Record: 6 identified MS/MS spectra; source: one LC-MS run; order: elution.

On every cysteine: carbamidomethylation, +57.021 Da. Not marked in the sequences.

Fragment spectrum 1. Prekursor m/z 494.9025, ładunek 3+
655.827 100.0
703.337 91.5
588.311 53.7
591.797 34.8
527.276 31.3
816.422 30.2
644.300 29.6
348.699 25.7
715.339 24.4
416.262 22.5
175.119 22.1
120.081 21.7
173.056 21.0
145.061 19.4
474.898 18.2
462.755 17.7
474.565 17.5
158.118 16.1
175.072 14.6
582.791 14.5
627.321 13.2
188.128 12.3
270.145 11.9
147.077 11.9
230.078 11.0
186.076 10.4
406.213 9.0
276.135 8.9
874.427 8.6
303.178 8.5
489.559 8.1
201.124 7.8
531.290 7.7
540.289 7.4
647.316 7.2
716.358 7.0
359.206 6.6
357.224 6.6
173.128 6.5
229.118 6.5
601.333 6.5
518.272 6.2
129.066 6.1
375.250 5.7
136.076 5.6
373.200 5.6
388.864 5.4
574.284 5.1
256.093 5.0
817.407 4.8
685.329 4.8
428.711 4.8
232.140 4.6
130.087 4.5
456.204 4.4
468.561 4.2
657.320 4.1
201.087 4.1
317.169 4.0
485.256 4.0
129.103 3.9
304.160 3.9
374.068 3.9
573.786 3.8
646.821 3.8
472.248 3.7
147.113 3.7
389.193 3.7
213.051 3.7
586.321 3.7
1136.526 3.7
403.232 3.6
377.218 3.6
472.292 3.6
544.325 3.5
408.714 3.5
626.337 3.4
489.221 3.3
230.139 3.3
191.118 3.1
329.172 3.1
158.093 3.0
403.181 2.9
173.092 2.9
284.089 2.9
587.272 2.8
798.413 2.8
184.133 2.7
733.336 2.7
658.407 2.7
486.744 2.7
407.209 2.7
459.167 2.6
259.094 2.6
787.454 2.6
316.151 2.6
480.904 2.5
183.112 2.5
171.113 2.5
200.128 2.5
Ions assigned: 175.119: y1 +R | 304.160: y2 +E | 403.232: y3 +V | 540.289: y4 +H | 348.699: y5++ +R | 406.213: y6++ +D | 462.755: y7++ +I | 527.276: y8++ +E | 591.797: y9++ +E | 627.321: y10++ +A | 655.827: y11++ +G | 173.056: b1 +(+43.01)-E | 230.078: b2 +G | 158.093: y1-NH3 | 518.272: y8-H2O++ | 582.791: y9-H2O++ | 646.821: y11-H2O++ | 647.316: y11-NH3++ | 145.061: a1
Putative IDs:
* (+43.01)-EGAEEIDRHVER [0.99]
Error: -0.1 ppm | From protein: Pre-mRNA-splicing factor 38B (PRPF38B, Q5VTL8) | Location: 246-257 | Order not fixed by the main ion series: none

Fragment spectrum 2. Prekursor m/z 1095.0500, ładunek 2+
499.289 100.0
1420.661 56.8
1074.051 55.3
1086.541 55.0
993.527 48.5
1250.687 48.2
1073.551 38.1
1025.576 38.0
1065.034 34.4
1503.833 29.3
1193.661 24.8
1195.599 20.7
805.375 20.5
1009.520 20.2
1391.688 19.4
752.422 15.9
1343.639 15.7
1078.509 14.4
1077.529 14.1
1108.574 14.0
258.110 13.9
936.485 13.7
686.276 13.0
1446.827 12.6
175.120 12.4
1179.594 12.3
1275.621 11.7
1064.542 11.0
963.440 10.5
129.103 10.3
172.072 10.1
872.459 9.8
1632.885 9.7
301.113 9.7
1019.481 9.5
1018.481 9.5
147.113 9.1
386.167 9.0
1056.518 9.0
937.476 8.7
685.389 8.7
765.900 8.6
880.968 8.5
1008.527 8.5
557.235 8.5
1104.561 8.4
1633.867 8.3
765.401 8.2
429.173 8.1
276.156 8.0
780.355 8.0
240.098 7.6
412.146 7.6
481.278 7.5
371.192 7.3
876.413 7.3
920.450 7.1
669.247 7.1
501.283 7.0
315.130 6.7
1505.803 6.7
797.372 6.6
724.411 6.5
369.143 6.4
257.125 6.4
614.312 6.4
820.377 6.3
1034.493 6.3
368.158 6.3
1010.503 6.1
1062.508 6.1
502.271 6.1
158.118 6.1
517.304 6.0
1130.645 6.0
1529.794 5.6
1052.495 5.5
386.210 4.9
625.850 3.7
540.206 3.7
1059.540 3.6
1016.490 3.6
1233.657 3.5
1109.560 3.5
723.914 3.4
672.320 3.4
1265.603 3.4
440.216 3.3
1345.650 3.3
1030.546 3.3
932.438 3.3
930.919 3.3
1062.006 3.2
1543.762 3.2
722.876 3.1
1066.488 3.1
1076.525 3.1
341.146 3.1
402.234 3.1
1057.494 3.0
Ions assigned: 147.113: y1 +K | 276.156: y2 +E | 517.304: y4 +LQ | 685.389: y6 +PA | 1025.576: y9 +PSR | 1193.661: y11 +PA | 1250.687: y12 +G | 625.850: y12++ | 1446.827: y14 +PV | 723.914: y14++ | 1503.833: y15 +G | 752.422: y15++ | 1632.885: y16 +E | 880.968: y17++ +Q | 1009.520: y19++ +EQ | 172.072: b1 +(+43.01)-Q | 301.113: b2 +E | 429.173: b3 +Q | 557.235: b4 +Q | 686.276: b5 +E | 129.103: y1-H2O | 386.210: y3-H2O | 499.289: y4-H2O | 1233.657: y12-NH3 | 872.459: y17-NH3++ | 936.485: y18-NH3++ | 412.146: b3-NH3 | 540.206: b4-NH3 | 669.247: b5-NH3 | 1086.541: prec-NH3++ | 240.098: internal EQ-H2O | 257.125: internal QQ | 258.110: internal EQ | 315.130: internal QEG | 368.158: internal EQQ-H2O | 371.192: internal LQE | 386.167: internal EQQ
Putative IDs:
* (+43.01)-QEQQEGPVGPAPSRPALQEK [0.99]
Error: -0.8 ppm | From protein: ATP-dependent RNA helicase DDX54 (DDX54, Q8TDD1) | Location: 612-631 | Order not fixed by the main ion series: P7-V8, P10-A11, P12-R14, P15-A16, L17-Q18

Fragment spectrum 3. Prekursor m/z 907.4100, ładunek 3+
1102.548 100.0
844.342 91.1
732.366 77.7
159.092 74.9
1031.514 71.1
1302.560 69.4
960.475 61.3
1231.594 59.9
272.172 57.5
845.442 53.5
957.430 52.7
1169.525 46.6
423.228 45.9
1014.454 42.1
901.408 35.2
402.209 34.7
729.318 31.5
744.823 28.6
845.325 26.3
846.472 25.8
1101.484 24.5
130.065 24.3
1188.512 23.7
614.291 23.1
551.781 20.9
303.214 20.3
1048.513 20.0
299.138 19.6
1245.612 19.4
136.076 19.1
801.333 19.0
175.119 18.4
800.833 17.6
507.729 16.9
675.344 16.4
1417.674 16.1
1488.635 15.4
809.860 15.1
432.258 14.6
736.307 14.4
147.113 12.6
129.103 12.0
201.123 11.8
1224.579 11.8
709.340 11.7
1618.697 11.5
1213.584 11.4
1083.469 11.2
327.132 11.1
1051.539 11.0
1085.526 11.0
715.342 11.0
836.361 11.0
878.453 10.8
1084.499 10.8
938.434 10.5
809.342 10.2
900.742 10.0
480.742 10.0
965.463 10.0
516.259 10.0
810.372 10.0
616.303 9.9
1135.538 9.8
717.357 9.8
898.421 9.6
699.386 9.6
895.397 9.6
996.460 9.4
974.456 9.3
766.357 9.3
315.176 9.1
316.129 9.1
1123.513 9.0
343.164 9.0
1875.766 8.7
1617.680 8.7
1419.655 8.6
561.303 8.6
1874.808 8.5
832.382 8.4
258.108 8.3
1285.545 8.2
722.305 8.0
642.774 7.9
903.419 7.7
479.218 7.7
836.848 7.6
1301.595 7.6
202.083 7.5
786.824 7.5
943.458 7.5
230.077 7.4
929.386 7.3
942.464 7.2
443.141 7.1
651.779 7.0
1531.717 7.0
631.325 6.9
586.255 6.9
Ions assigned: 147.113: y1 +K | 303.214: y2 +R | 432.258: y3 +E | 561.303: y4 +E | 675.344: y5 +N | 732.366: y6 +G | 845.442: y7 +L | 423.228: y7++ | 960.475: y8 +D | 480.742: y8++ | 1031.514: y9 +A | 516.259: y9++ | 1102.548: y10 +A | 551.781: y10++ | 1231.594: y11 +E | 616.303: y11++ | 1417.674: y12 +W | 709.340: y12++ | 1531.717: y13 +N | 766.357: y13++ | 315.176: b3 +RSA | 402.209: b4 +S | 614.291: b6 +PD | 729.318: b7 +D | 844.342: b8 +D | 957.430: b9 +L | 479.218: b9++ | 1014.454: b10 +G | 507.729: b10++ | 1101.484: b11 +S | 1188.512: b12 +S | 1302.560: b13 +N | 651.779: b13++ | 1488.635: b14 +W | 744.823: b14++ | 1617.680: b15 +E | 809.342: b15++ | 129.103: y1-H2O | 715.342: y6-NH3 | 942.464: y8-H2O | 943.458: y8-NH3 | 1085.526: y10-NH3 | 1213.584: y11-H2O | 299.138: b6-NH3++ | 1083.469: b11-H2O | 642.774: b13-H2O++ | 736.307: b14-NH3++ | 800.833: b15-NH3++ | 929.386: b18-NH3++ | 901.408: prec-NH3+++ | 202.083: internal SN | 258.108: internal AAD | 316.129: internal WE | 343.164: internal SASP | 443.141: internal PDDD | 159.092: imm. W | 801.333: b15-NH3++ isotope | 1618.697: b15 isotope
Putative IDs:
* RSASPDDDLGSSNWEAADLGNEERK as its M+1 isotope [0.90]
From protein: Small acidic protein (SMAP, O00193) | Location: 14-38 | Order not fixed by the main ion series: R1-A3, P5-D6

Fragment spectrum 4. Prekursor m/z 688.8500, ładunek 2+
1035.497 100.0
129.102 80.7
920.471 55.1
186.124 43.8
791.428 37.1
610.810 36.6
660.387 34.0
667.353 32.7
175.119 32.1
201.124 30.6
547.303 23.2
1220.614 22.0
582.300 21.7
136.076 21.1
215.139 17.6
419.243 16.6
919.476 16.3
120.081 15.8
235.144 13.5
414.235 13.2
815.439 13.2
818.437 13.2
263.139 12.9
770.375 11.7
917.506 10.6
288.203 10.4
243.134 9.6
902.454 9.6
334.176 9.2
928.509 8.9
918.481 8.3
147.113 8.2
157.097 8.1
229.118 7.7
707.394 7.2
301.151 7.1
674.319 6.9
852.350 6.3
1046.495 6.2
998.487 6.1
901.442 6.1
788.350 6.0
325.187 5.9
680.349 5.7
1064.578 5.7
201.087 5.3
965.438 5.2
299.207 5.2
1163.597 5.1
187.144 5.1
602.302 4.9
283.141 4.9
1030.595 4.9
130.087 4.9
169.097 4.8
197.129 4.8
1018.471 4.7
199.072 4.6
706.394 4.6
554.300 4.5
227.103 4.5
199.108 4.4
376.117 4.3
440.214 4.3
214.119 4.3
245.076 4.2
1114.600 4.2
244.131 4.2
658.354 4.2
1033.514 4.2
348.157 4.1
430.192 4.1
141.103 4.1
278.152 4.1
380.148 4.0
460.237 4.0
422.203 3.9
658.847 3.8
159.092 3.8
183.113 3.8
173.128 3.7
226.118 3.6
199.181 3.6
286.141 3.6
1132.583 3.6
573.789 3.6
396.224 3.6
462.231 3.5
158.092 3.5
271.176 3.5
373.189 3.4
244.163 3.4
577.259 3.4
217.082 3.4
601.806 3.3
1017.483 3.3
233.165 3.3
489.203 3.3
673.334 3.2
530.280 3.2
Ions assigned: 175.119: y1 +R | 288.203: y2 +I | 419.243: y3 +M | 547.303: y4 +Q | 660.387: y5 +L | 791.428: y6 +M | 920.471: y7 +E | 1035.497: y8 +D | 1163.597: y9 +K | 582.300: y9++ | 1220.614: y10 +G | 610.810: y10++ | 157.097: b1 +(+43.01)-I | 214.119: b2 +G | 601.806: b10++ | 158.092: y1-NH3 | 271.176: y2-NH3 | 530.280: y4-NH3 | 902.454: y7-H2O | 1017.483: y8-H2O | 1018.471: y8-NH3 | 573.789: y9-NH3++ | 602.302: y10-NH3++ | 325.187: b3-NH3 | 440.214: b4-NH3 | 129.102: a1 | 186.124: a2 | 217.082: internal DE-CO | 244.131: internal KD | 245.076: internal DE | 301.151: internal GKD | 373.189: internal MLQ | 376.117: internal DEM | 430.192: internal GKDE | 489.203: internal DEML
Putative IDs:
* (+43.01)-IGKDEMLQMIR [0.90]
Error: -7.1 ppm | From protein: SWI/SNF-related matrix-associated actin-dependent regulator of chromatin subfamily A member 5 (SMARCA5, O60264) | Location: 645-655 | Order not fixed by the main ion series: none

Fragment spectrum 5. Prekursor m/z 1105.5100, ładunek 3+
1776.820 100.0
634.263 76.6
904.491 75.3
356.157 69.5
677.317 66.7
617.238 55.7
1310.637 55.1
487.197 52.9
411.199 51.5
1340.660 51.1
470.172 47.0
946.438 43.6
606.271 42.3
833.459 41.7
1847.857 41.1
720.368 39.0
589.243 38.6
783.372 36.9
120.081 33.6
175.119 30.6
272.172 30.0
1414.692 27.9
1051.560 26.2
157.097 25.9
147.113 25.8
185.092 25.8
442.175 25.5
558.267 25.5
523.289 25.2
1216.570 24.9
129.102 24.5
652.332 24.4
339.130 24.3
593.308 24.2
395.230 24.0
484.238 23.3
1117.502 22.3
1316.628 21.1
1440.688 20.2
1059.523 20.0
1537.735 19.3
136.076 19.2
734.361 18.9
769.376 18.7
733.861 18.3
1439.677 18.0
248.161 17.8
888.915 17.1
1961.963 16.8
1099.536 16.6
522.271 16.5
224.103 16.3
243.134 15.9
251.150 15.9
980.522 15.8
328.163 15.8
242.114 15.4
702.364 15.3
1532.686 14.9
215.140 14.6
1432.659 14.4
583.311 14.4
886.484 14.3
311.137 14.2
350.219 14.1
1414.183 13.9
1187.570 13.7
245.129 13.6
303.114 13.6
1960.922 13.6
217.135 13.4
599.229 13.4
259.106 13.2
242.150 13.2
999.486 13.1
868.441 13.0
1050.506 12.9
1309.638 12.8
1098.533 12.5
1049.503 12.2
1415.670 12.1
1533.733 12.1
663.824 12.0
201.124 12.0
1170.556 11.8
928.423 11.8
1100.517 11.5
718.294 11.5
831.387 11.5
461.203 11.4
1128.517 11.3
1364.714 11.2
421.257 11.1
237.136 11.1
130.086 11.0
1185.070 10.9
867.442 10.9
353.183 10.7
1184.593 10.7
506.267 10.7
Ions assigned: 147.113: y1 +K | 248.161: y2 +T | 395.230: y3 +F | 523.289: y4 +Q | 652.332: y5 +E | 783.372: y6 +M | 946.438: y7 +Y | 1059.523: y8 +L | 1187.570: y9 +Q | 1316.628: y10 +E | 1532.686: y12 +TD | 1776.820: y14 +PF | 888.915: y14++ | 1847.857: y15 +A | 1960.922: y16 +L | 1049.503: y17++ +H | 1185.070: y20++ +GDV | 1340.660: y23++ +PTI | 1414.183: y24++ +F | 185.092: b2 +PS | 242.114: b3 +G | 356.157: b4 +N | 487.197: b5 +M | 634.263: b6 +F | 1117.502: b11 | 1216.570: b12 +V | 677.317: b13++ +H | 733.861: b14++ +L | 1537.735: b15 +A | 769.376: b15++ | 999.486: b19++ | 129.102: y1-H2O | 130.086: y1-NH3 | 506.267: y4-NH3 | 1170.556: y9-NH3 | 831.387: y13-H2O++ | 224.103: b3-H2O | 339.130: b4-NH3 | 470.172: b5-NH3 | 617.238: b6-NH3 | 928.423: b9-NH3 | 157.097: a2 | 328.163: a4 | 606.271: a6 | 215.140: internal TI | 217.135: internal FP-CO | 237.136: internal VH | 242.150: internal QL | 245.129: internal FP | 251.150: internal HL | 259.106: internal SGN | 303.114: internal GNM | 350.219: internal VHL | 421.257: internal VHLA | 461.203: internal PFTD | 484.238: internal PTIGD | 583.311: internal PTIGDV | 120.081: imm. F | 136.076: imm. Y | 734.361: b14++ isotope | 1414.692: y24++ isotope
Putative IDs:
* PSGNMFPTIGDVHLAPFTDEQLYMEQFTK as its M+1 isotope [0.90]
From protein: Histone-arginine methyltransferase CARM1 (CARM1, Q86X55) | Location: 281-309 | Order not fixed by the main ion series: P1-S2, P7-I9, G10-D11, P16-F17, T18-D19

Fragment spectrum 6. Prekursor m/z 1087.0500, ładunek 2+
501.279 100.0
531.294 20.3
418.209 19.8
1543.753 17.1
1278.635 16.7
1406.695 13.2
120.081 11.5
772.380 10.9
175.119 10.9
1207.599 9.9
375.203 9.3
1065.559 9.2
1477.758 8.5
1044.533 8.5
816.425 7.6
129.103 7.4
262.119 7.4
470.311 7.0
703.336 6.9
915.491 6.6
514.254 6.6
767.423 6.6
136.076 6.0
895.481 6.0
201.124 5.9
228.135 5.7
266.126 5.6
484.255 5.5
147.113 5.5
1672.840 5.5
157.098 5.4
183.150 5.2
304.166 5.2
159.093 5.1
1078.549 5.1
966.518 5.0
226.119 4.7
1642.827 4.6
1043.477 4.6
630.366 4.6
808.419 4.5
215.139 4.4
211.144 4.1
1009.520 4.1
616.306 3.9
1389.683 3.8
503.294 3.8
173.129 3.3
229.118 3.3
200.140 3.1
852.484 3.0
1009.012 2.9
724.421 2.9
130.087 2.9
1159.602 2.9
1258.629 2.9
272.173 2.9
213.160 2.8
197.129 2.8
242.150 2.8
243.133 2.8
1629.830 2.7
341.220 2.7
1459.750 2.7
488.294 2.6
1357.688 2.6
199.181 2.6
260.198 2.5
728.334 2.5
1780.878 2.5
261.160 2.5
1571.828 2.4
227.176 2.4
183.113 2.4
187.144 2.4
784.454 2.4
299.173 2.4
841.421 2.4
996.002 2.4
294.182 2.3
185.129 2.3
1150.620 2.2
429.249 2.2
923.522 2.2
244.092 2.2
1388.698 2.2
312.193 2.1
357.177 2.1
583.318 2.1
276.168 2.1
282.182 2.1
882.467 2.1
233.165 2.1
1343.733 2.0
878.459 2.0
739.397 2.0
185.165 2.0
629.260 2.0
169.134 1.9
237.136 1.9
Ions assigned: 175.119: y1 +R | 276.168: y2 +T | 501.279: y4 +PQ | 616.306: y5 +D | 703.336: y6 +S | 816.425: y7 +L | 915.491: y8 +V | 1044.533: y9 +E | 1207.599: y10 +Y | 1278.635: y11 +A | 1406.695: y12 +Q | 1543.753: y13 +H | 772.380: y13++ | 1642.827: y14 +V | 878.459: y15++ +L | 1009.012: y17++ +FN | 157.098: b1 +(+43.01)-L | 304.166: b2 +F | 418.209: b3 +N | 531.294: b4 +L | 630.366: b5 +V | 767.423: b6 +H | 895.481: b7 +Q | 966.518: b8 +A | 1258.629: b10 +YE | 1357.688: b11 +V | 1672.840: b14 +LSD | 484.255: y4-NH3 | 514.254: y9-NH3++ | 129.103: a1 | 1078.549: prec-NH3++ | 173.129: internal LS-CO | 183.113: internal LS-H2O | 185.165: internal LV-CO | 200.140: internal NL-CO | 201.124: internal LS | 213.160: internal LV | 226.119: internal PQ | 228.135: internal NL | 229.118: internal EV | 237.136: internal VH | 262.119: internal FN | 266.126: internal HQ | 375.203: internal FNL | 120.081: imm. F | 136.076: imm. Y | 1009.520: y17++ isotope
Putative IDs:
* (+43.01)-LFNLVHQAYEVLSDPQTR [0.99]
Error: -5.0 ppm | From protein: DnaJ homolog subfamily C member 11 (DNAJC11, Q9NVH1) | Location: 58-75 | Order not fixed by the main ion series: P15-Q16

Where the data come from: The sample was prepared from Homo sapiens. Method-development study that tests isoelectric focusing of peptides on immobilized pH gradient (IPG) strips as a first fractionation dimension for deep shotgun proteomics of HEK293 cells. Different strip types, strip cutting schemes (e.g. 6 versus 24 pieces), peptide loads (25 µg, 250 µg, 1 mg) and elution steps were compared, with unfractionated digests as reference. The sample: run type: fraction series; strain: HEK293; material: cells; dose: 250 µg peptide; fraction: 02. For digestion, trypsin was used. The spectra were recorded with HCD fragmentation.